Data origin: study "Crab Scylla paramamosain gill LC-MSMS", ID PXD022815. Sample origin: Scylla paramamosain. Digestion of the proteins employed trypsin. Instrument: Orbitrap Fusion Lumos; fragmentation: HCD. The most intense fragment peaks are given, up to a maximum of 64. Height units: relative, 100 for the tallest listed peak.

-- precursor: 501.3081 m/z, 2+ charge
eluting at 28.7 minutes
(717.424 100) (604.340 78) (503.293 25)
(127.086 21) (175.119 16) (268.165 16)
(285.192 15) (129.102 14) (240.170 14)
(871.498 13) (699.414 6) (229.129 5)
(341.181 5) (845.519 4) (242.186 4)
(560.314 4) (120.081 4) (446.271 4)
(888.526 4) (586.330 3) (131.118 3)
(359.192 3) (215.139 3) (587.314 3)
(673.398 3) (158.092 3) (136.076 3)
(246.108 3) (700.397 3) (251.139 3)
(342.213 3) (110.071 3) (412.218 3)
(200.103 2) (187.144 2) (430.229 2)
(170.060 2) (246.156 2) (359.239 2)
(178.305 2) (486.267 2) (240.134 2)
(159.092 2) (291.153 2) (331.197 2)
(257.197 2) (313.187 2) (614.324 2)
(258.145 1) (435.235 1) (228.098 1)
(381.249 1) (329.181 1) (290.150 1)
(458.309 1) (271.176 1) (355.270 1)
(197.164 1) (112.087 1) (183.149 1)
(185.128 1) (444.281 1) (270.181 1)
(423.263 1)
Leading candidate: LK[Carbamyl]ITGSLAR 0.55; alternatively [Carbamyl]-LKITGSLAR 0.30
These differ only in where the modification sits.
Peak identities (best match): 175.119 [y1]; 246.156 [y2]; 359.239 [y3]; 446.271 [y4]; 503.293 [y5]; 604.340 [y6]; 717.424 [y7]; 888.526 [y8]; 285.192 [b2]; 158.092 [y1-NH3]; 229.129 [y2-NH3]; 342.213 [y3-NH3]; 486.267 [y5-NH3]; 586.330 [y6-H2O]; 587.314 [y6-NH3]; 699.414 [y7-H2O]; 700.397 [y7-NH3]; 871.498 [y8-NH3]; 268.165 [b2-NH3]; 381.249 [b3-NH3]; 313.187 [b6-H2O++]; 257.197 [a2]; 185.128 [LA internal]; 187.144 [IT-CO internal]; 215.139 [IT internal]; 228.098 [TGS-H2O internal]; 240.134 [GSL-H2O internal]; 246.108 [TGS internal]; 258.145 [GSL internal]; 329.181 [GSLA internal]; 359.192 [ITGS internal]; 112.087 [Imm-R-NH3]